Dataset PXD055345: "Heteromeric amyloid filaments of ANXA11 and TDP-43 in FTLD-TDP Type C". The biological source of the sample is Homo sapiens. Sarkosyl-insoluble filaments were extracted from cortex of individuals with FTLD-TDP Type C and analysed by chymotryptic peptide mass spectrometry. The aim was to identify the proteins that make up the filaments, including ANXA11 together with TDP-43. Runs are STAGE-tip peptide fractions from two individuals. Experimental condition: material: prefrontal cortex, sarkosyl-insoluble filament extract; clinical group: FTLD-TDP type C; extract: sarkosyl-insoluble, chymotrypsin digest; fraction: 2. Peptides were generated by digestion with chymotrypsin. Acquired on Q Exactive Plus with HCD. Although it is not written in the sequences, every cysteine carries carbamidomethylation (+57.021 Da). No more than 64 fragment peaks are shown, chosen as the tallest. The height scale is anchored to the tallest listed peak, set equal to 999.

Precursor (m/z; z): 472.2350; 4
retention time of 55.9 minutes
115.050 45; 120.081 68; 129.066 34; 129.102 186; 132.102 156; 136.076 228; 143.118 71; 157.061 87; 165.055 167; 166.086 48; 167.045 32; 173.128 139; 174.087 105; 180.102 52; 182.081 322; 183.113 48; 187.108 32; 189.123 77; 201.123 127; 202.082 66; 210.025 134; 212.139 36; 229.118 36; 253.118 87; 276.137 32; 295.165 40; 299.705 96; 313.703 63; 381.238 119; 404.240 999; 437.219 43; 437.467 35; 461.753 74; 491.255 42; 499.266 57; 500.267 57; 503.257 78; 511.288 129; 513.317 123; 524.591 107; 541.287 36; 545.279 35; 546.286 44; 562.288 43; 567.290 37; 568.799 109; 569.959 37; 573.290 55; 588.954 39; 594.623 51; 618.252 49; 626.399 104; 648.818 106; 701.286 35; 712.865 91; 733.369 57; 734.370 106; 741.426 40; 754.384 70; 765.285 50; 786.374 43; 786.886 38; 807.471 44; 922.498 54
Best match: NSIM(+15.99)KCDVDIRKDLY [secure]
Mods: oxidation on M4; Calculated monoisotopic mass: 1884.9074 Da; Precursor error: +1.9 ppm; Bonds covered: 10 of 14; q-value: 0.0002; Measured neutral mass: 1884.911 Da; Residues the ladder does not order: N1-S2, I10-D13
Marked peaks:
Y immonium 136.08
internal SI-CO 173.13
a2 174.09
y1 182.08
internal SI-H2O 183.11
internal SI 201.12
b2 202.08
internal DI 229.12
internal M(+15.99)K 276.14
y2 295.17
y6++ 404.24
y7++ 461.75
y8++ 511.29
internal DIRK 513.32
y12+++ 524.59
y13+++ 562.29
y9++ 568.80
y10++ 648.82
y11++ 712.87
y12-CH4SO++ 754.38
y12++ 786.37
y6 807.47
y7 922.50